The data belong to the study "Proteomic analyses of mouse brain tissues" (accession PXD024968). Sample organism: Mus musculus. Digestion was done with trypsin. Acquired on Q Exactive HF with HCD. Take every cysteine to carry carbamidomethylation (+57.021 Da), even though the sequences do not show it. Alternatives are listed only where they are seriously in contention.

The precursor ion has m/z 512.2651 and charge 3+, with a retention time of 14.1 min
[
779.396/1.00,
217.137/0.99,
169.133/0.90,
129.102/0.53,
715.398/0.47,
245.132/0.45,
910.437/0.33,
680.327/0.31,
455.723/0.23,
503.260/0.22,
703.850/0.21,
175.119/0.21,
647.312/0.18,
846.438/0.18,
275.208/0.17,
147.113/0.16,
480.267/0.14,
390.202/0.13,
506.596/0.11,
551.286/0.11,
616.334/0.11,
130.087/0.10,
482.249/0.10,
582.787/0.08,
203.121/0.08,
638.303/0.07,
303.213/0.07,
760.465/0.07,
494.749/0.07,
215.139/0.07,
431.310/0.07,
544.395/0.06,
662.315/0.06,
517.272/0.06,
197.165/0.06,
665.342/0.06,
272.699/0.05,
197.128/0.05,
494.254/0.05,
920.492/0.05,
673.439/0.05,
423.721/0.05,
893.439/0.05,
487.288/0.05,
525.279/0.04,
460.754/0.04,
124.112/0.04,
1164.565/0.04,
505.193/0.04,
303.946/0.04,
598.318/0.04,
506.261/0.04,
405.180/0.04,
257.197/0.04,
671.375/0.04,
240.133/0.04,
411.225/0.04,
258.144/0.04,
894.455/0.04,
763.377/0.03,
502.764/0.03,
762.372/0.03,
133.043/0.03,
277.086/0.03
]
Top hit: KLEENLQEFEQK
P(correct): 0.98
PTMs: none
Formula: C67H107N17O24
Theoretical neutral mass: 1533.7675 Da
Precursor mass error: +3.9 ppm
Backbone bonds with an ion: 6 of 11
Protein: Apolipoprotein L 11a (Apol11a, E9PZG0)
Location: 313-324
Species: Mus musculus
Residues the ladder does not order: E4-Q7, F9-Q11
Fragment matches:
y1+	147.113
y4+	551.286
y5+	680.327
y9+	1164.565
y9++	582.787
y10++	647.312
y11++	703.850
y1-H2O+	129.102
y1-NH3+	130.087
y2-NH3+	258.144
y5-H2O+	662.315
y10-H2O++	638.303
precursor-H2O+++	506.261
precursor-NH3+++	506.596